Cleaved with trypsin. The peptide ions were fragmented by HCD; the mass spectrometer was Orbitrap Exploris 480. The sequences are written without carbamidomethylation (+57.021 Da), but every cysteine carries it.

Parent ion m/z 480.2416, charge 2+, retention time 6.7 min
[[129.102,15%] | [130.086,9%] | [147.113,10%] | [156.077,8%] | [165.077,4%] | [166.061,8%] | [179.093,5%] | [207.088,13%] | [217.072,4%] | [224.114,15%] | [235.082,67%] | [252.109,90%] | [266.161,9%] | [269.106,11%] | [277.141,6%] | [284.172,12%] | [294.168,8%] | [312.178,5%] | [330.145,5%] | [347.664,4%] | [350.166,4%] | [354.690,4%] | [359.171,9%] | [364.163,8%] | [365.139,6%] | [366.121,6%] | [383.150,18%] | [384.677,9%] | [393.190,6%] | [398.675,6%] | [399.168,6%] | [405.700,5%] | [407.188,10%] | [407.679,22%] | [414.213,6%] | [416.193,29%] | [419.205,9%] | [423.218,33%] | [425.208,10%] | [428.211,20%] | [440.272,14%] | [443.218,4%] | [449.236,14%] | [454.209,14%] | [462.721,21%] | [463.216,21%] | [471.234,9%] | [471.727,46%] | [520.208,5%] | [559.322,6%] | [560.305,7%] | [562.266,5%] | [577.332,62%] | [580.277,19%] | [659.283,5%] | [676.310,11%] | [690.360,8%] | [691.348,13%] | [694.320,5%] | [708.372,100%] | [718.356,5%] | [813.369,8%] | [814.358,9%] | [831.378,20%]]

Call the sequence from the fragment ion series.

Since the precursor at m/z 480.2416 has charge 2+, its neutral mass is 958.469 Da.

y ions: C-terminus first, starting mass water plus a proton (19.018):
y1 147.113: +128.095 = K
y2 284.172: +137.059 = H
y3 440.272: +156.100 = R
y4 577.332: +137.060 = H
y5 708.372: +131.040 = M
From the end of the y ladder to the whole peptide (MH+): 251.10 = perhaps H + N (order unknown)

Reading the b ions from the N-terminus, with a proton (1.007) as the start:
b2 252.109: +251.102 = perhaps H + N (order unknown)
b3 383.150: +131.041 = M
b4 520.208: +137.058 = H
b5 676.310: +156.102 = R
b6 813.369: +137.059 = H
Last b -> MH+ - H2O (whole peptide): 128.10 = K

Together the steps give <251.102>MHRHK, with each open stretch written as its mass.

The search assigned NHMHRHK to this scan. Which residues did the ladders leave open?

- NH: calculated 251.102, observed 251.102
Its calculated mass is 958.467 Da, and the precursor gives 958.469.

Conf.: very strong
What each peak is:
y1: 147.113
y2: 284.172
y3: 440.272
y4: 577.332
y5: 708.372
y5++: 354.690
y6++: 423.218
b2: 252.109
b3: 383.150
b4: 520.208
b5: 676.310
b6: 813.369
b6++: 407.188
y1-H2O: 129.102
y1-NH3: 130.086
y2-H2O: 266.161
y4-H2O: 559.322
y4-NH3: 560.305
y5-NH3: 691.348
b2-NH3: 235.082
b3-H2O: 365.139
b3-NH3: 366.121
b5-NH3: 659.283
b5-NH3++: 330.145
b6-NH3++: 398.675
a2: 224.114
precursor-H2O++: 471.234
precursor-NH3++: 471.727
internal HM: 269.106
internal HR: 294.168
internal MHR: 425.208
internal HMHR: 562.266